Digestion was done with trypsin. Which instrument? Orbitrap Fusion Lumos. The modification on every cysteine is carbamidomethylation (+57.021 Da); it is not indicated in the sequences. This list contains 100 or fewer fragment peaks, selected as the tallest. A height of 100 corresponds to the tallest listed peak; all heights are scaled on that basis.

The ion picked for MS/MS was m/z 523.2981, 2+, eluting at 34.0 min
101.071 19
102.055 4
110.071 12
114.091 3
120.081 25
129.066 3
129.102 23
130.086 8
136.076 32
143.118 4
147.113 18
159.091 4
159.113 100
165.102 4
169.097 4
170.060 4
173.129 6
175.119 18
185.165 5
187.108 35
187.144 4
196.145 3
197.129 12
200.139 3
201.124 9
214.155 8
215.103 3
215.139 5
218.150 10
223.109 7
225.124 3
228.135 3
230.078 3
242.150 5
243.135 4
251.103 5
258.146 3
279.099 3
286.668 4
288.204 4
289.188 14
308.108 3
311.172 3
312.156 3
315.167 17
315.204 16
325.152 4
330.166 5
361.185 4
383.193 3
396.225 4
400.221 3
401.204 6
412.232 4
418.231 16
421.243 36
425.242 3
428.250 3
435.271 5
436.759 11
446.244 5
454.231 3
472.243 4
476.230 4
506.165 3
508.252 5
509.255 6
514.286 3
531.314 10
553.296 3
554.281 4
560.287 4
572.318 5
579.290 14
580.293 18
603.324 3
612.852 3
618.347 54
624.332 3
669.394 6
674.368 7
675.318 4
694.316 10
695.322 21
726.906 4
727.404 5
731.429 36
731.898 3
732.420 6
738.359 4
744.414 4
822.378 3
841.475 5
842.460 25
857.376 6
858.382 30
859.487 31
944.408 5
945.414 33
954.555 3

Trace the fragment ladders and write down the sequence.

The precursor ion (m/z 523.2981, charge 2+) has a neutral mass of 1044.582 Da.

y series from the C-terminal end, starting value H2O + H+ (19.018):
y1 147.113: +128.095 = K
y2 218.150: +71.037 = A
y3 289.188: +71.038 = A
y4 418.231: +129.043 = E
y5 531.314: +113.083 = L/I
y6 618.347: +87.033 = S
y7 731.429: +113.082 = L/I
y8 859.487: +128.058 = Q
Beyond the last y ion, up to the whole peptide (MH+): 186.10 = possibly S + V (order not shown)

b ions, from the N-terminus, starting at a proton (1.007):
b2 187.108: +186.101 = possibly S + V (order not shown)
b3 315.167: +128.059 = Q
b4 428.250: +113.083 = L/I

Together the steps give (186.101 Da)QLSLEAAK, with each open stretch written as its mass. L is written for L/I.

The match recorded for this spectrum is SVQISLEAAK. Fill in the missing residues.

186.101 = SV (calculated 186.100)
Its calculated mass is 1044.582 Da, and the precursor gives 1044.582.

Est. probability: 99%
Ion assignments:
ion	m/z
y(1)	147.113
y(2)	218.150
y(3)	289.188
y(4)	418.231
y(5)	531.314
y(6)	618.347
y(7)	731.429
y(8)	859.487
b(2)	187.108
b(3)	315.167
b(4)	428.250
y(1)-H2O	129.102
y(1)-NH3	130.086
y(2)-H2O	200.139
y(2)-NH3	201.124
y(4)-H2O	400.221
y(4)-NH3	401.204
y(8)-H2O	841.475
y(8)-NH3	842.460
y(8)-H2O^2	421.243
b(2)-H2O	169.097
a(2)	159.113
int QI-CO	214.155
int LE-CO	215.139
int LE-H2O	225.124
int VQ	228.135
int QI	242.150
int LE	243.135
int SLE-H2O	312.156
int SLE	330.166
immonium Q	101.071
immonium E	102.055